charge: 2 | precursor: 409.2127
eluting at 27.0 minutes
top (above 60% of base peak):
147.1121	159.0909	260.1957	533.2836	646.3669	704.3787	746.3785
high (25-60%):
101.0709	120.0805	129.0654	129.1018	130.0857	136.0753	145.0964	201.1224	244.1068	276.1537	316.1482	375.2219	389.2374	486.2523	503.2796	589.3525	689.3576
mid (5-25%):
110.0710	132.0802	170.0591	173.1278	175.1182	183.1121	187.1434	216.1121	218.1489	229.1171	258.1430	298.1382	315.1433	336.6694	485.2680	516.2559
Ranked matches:
1) AGWQDLK (99%)
Modified residues: none
Chemical formula: C37H56N10O11
Calculated mass: 816.4130 Da
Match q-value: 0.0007
Protein: Serine-arginine protein 55-like (LOC116306158, A0A6P8IXE9)
Protein positions: 123-129
Order taken from the database: none
Peak assignments: 101.0709 -> a2, 129.0654 -> b2, 129.1018 -> y1-H2O, 130.0857 -> y1-NH3, 147.1121 -> y1, 159.0909 -> W immonium, 201.1224 -> int. DL-CO, 216.1121 -> int. GW-CO, 229.1171 -> int. DL, 244.1068 -> int. GW, 260.1957 -> y2, 315.1433 -> b3, 336.6694 -> y5-NH3++, 375.2219 -> y3, 485.2680 -> y4-H2O, 486.2523 -> y4-NH3, 503.2796 -> y4, 689.3576 -> y5, 746.3785 -> y6

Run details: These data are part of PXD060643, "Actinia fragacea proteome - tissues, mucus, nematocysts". Species of origin: Actinia fragacea. Recorded for this sample: extract: SDT buffer protein extract, trypsin digest. Peptides were produced with trypsin as the protease. MS2 spectra: HCD, acquired on Q Exactive HF.